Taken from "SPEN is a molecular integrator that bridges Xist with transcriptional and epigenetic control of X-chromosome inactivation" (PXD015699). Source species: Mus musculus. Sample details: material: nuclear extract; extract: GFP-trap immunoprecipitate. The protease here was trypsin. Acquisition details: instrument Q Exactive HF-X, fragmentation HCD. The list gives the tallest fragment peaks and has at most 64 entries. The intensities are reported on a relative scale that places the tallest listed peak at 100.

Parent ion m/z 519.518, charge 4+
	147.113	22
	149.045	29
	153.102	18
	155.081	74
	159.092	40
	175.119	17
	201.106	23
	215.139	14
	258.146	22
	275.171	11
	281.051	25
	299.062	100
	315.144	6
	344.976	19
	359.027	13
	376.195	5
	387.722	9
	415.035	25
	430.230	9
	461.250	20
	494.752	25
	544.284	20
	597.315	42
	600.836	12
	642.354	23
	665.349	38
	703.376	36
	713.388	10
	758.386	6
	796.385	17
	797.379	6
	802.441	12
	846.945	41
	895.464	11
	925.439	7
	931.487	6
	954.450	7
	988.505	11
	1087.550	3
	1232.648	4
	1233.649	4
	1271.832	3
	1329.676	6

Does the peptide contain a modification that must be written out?
Negative.

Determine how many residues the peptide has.
Peptide length = 18 residues.

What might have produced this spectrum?
GPMPPNRISHGEVLEWQK
Certainty: 99%
Close rivals: n/a

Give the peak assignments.
147.113 [y1+], 155.081 [b2+], 159.092 [imm. W], 258.146 [y2-NH3+], 275.171 [y2+], 315.144 [WQ internal], 461.250 [y3+], 494.752 [y8++], 544.284 [b10++], 597.315 [y15+++], 703.376 [y5+], 802.441 [y6+], 846.945 [y14++], 895.464 [y15++], 931.487 [y7+], 988.505 [y8+], 1087.550 [b10+]

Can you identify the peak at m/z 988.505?
The annotation at m/z 988.505 is y8+, which stands for the last 8 residues (GEVLEWQK), charge 1+.

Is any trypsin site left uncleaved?
1; cleavage was missed after R7.

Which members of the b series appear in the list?
b2 and b10.